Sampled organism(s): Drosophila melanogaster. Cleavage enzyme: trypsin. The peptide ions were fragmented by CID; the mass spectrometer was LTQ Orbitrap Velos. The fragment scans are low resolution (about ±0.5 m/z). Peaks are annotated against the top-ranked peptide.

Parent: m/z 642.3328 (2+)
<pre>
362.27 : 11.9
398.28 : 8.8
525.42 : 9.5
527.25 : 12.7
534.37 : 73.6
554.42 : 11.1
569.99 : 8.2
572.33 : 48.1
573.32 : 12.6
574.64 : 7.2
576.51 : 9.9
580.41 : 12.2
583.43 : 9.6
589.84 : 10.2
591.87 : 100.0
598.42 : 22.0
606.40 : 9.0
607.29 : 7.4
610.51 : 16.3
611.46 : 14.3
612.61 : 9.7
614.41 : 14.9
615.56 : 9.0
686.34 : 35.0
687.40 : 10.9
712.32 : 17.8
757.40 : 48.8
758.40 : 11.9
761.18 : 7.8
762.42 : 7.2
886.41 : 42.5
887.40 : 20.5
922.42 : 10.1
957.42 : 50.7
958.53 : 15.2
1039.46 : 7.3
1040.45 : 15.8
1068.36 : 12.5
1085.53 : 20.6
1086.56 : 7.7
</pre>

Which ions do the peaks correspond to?
362.27 (y3 +SQK) | 572.33 (y5 +PL) | 686.34 (y6 +N) | 757.40 (y7 +A) | 886.41 (y8 +E) | 957.42 (y9 +A) | 1085.53 (y10 +Q) | 591.87 (y11++ +P) | 398.28 (b4) | 527.25 (b5 +E) | 712.32 (b7 +AN) | 922.42 (b9 +PL) | 534.37 (y10-H2O++) | 573.32 (y5 M+1) | 687.40 (y6 M+1) | 758.40 (y7 M+1) | 887.40 (y8 M+1) | 958.53 (y9 M+1) | 1086.56 (y10 M+1)

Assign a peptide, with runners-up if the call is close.
TPQAEANPLSQK - almost certain, 99%

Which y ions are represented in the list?
y3, y5, y6, y7, y8, y9, y10 and y11.